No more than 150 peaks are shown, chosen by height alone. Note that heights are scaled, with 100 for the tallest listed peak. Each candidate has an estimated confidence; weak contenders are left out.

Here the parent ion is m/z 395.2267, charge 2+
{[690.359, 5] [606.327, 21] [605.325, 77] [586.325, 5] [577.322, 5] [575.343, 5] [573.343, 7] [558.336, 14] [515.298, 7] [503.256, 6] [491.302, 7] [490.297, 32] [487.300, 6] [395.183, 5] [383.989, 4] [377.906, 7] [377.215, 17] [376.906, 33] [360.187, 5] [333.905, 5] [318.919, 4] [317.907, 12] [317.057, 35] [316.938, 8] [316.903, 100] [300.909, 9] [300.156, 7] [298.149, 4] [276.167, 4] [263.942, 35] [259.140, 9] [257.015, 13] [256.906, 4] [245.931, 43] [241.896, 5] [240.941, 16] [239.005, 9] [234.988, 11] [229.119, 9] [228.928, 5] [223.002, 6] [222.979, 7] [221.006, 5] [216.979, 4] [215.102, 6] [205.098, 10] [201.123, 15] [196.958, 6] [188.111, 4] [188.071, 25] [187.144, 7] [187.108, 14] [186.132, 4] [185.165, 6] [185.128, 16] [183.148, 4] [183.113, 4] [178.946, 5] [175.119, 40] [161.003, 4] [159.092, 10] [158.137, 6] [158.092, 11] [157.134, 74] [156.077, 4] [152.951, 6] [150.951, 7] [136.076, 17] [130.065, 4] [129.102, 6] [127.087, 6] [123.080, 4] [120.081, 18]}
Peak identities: 175.12: y1+, 276.17: y2+, 377.22: y3+, 490.30: y4+, 605.33: y5+, 185.13: b2+, 300.16: b3+, 158.09: y1-NH3+, 259.14: y2-NH3+, 360.19: y3-NH3+, 157.13: a2+, 158.14: a2+ M+1, 186.13: b2+ M+1, 491.30: y4+ M+1, 606.33: y5+ M+1
Peptide: ALDLTTR, probability 95%
Elemental formula: C33H60N10O12
Calculated monoisotopic mass: 788.4392 Da
Intensity explained: 34%
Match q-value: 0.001
Protein: HMG box domain-containing protein (PTSG_01156, F2U0Z0)
Protein positions: 763-769
Protein's organism: Salpingoeca rosetta
Observed mass: 788.439 Da
Residues the ladder does not order: A1-L2

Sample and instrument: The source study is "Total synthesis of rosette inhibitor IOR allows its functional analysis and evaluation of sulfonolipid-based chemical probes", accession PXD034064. Peptides were produced with trypsin as the protease.